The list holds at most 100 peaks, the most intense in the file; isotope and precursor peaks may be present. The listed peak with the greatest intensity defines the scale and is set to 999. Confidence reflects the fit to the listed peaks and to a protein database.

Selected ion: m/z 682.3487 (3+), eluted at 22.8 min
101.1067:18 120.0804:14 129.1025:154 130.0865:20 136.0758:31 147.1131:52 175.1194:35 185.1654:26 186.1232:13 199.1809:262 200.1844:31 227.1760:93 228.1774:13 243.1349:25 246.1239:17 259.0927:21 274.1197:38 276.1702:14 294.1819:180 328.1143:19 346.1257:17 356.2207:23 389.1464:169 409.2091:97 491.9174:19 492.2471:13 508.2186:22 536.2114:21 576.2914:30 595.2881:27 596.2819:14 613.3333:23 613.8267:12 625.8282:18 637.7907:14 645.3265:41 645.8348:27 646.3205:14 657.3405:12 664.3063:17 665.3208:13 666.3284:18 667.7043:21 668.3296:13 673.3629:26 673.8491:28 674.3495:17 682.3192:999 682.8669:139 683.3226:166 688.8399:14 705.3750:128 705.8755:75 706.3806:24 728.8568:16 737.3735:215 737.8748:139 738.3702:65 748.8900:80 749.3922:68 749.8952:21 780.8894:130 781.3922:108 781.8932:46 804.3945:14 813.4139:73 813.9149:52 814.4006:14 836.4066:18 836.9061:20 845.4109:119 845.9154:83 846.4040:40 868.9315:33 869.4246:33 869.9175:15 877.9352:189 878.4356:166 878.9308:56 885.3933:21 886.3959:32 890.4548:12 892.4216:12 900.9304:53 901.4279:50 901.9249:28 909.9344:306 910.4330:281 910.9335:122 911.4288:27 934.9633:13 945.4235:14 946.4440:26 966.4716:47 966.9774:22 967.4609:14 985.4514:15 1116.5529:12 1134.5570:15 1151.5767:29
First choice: LIEESPSPIM[+15.9949]TEELRER
Chance of being right: 99%
Mods: oxidation on M10; Elemental formula: C86H145N23O32S; Calculated mass: 2044.0147 Da; Error: +4.7 ppm; Source protein: Pyruvate carboxylase subunit A (pycA, Q6M0D0); Residues: 238-254; Observed mass: 2044.024 Da; Residues whose order the peaks leave open: P8-E16
Fragment matches: 175.1194: y1; 645.3265: y10^2; 688.8399: y11^2; 737.3735: y12^2; 780.8894: y13^2; 845.4109: y14^2; 909.9344: y15^2; 966.4716: y16^2; 227.1760: b2; 356.2207: b3; 813.4139: y6-18; 814.4006: y6-17; 613.3333: y10-64^2; 705.3750: y12-64^2; 728.8568: y12-17^2; 748.8900: y13-64^2; 836.4066: y14-18^2; 877.9352: y15-64^2; 900.9304: y15-18^2; 199.1809: a2; 243.1349: int. IE; 259.0927: int. EE; 328.1143: int. EES-18; 346.1257: int. EES; 200.1844: a2 13C; 228.1774: b2 13C; 705.8755: y12-64^2 13C; 706.3806: y12-64^2 13C2; 737.8748: y12^2 13C; 738.3702: y12^2 13C2; 749.3922: y13-64^2 13C; 749.8952: y13-64^2 13C2; 781.3922: y13^2 13C; 781.8932: y13^2 13C2; 836.9061: y14-18^2 13C; 845.9154: y14^2 13C; 878.4356: y15-64^2 13C; 878.9308: y15-64^2 13C2; 901.4279: y15-18^2 13C; 901.9249: y15-18^2 13C2; 910.4330: y15^2 13C; 910.9335: y15^2 13C2; 911.4288: y15^2 13C3; 966.9774: y16^2 13C

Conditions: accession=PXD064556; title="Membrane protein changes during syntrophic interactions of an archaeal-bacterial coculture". Species in the dataset: Nitratidesulfovibrio vulgaris str. Hildenborough and Methanococcus maripaludis S2. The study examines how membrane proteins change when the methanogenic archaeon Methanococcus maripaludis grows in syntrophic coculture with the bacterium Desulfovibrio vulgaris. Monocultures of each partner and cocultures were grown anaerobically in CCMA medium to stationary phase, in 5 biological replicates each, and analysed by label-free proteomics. Experimental condition: treatment: monoculture; material: whole cells; medium: CCMA medium, anaerobic, 37 °C; time: stationary phase. enzyme=trypsin. Acquired on Orbitrap Exploris 480 with HCD.